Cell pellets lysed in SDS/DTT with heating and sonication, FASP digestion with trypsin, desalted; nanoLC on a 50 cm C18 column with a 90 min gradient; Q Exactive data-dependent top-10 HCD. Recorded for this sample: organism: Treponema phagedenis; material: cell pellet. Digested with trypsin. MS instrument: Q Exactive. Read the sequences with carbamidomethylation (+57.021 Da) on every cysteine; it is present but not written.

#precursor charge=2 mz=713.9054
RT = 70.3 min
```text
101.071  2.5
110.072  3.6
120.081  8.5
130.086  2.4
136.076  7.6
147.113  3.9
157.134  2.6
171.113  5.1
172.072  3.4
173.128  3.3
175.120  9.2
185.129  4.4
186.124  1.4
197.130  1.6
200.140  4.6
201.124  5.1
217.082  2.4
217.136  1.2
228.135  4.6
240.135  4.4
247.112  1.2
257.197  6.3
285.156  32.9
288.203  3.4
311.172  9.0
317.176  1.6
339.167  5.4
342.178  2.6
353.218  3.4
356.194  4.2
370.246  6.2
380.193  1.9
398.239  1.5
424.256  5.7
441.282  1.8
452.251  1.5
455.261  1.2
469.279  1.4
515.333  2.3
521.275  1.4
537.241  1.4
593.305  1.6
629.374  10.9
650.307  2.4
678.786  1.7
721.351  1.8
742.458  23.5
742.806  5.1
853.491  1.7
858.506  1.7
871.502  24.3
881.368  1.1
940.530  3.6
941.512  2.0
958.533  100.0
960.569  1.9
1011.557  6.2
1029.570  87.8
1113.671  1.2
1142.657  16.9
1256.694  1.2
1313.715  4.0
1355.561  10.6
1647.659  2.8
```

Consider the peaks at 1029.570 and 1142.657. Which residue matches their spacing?
They sit 113.087 apart, and that matches leucine or isoleucine (L/I) (residue mass 113.084).

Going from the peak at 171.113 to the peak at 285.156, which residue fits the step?
Gap 114.043: asparagine (N), residue mass 114.043.

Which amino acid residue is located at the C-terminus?
Residue: arginine (R).

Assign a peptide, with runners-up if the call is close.
LGNLASEINNLLR
ID confidence: 99%

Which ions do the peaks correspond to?
175.120 = y1 +R, 288.203 = y2 +L, 515.333 = y4 +NL, 629.374 = y5 +N, 742.458 = y6 +I, 871.502 = y7 +E, 958.533 = y8 +S, 1029.570 = y9 +A, 1142.657 = y10 +L, 1256.694 = y11 +N, 1313.715 = y12 +G, 171.113 = b2 +LG, 285.156 = b3 +N, 398.239 = b4 +L, 469.279 = b5 +A, 853.491 = y7-H2O, 940.530 = y8-H2O, 941.512 = y8-NH3, 1011.557 = y9-H2O, 452.251 = b5-NH3, 370.246 = a4, 441.282 = a5, 157.134 = internal LA-CO, 172.072 = internal GN, 185.129 = internal LA, 200.140 = internal NL-CO, 217.082 = internal SE, 228.135 = internal NL, 342.178 = internal INN, 356.194 = internal GNLA, 455.261 = internal INNL

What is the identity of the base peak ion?
It is y8 at m/z 958.533: the last 8 residues (SEINNLLR), charge 1+.